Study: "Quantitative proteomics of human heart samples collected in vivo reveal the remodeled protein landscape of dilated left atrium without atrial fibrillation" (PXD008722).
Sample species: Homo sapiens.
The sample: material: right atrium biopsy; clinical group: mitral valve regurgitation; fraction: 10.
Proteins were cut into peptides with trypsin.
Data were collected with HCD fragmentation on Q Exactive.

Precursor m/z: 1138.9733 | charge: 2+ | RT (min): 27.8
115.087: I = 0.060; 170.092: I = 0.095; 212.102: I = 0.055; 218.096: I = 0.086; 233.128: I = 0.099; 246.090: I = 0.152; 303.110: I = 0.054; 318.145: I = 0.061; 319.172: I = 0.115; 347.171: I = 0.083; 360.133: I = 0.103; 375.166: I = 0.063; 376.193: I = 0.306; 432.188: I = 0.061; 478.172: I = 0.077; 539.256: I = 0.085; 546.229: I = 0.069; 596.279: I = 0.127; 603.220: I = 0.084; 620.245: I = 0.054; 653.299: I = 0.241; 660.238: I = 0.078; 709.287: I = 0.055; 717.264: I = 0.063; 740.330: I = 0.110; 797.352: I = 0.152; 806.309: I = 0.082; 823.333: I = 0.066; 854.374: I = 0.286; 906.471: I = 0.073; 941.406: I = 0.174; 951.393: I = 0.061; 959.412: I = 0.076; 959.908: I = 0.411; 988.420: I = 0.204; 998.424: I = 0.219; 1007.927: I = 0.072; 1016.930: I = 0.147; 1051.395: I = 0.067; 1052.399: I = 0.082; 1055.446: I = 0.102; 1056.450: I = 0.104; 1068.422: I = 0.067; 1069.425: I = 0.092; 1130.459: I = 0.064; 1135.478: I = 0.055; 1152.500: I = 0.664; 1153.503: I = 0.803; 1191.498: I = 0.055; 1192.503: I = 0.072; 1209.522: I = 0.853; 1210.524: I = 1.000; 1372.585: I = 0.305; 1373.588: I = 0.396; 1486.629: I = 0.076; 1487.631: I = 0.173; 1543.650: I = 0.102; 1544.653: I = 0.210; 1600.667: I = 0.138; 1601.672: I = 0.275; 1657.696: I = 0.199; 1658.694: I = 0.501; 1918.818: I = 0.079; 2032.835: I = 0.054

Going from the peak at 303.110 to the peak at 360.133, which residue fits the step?
The two peaks differ by 57.023; this matches glycine (G), residue mass 57.021.

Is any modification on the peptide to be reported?
No reportable modification.

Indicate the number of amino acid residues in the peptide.
26 residues long.

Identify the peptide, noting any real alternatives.
NMGGPYGGGNYGPGGSGGSGGYGGRS
Reliability: 99%
Not ruled out: none

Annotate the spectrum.
319.17: y3 | 376.19: y4 | 539.26: y5 | 596.28: y6 | 653.30: y7 | 740.33: y8 | 797.35: y9 | 854.37: y10 | 941.41: y11 | 998.42: y12 | 1055.45: y13 | 1152.50: y14 | 1209.52: y15 | 1372.59: y16 | 1486.63: y17 | 1543.65: y18 | 1600.67: y19 | 1657.70: y20 | 959.41: y22²⁺ | 246.09: b2 | 303.11: b3 | 360.13: b4 | 620.25: b6 | 1068.42: b11 | 1135.48: y14-NH3 | 1192.50: y15-NH3 | 603.22: b6-NH3 | 660.24: b7-NH3 | 717.26: b8-NH3 | 1051.40: b11-NH3 | 218.10: a2 | 1130.46: precursor-NH3²⁺ | 212.10: int(GGP) | 318.15: int(GPY) | 375.17: int(GGPY) | 432.19: int(NYGP) | 546.23: int(PYGGGN) | 1052.40: b11-NH3 M+1 | 1056.45: y13 M+1 | 1153.50: y14 M+1 | 1210.52: y15 M+1 | 1373.59: y16 M+1

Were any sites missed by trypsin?
1, namely after R25.

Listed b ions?
b2, b3, b4, b6 and b11.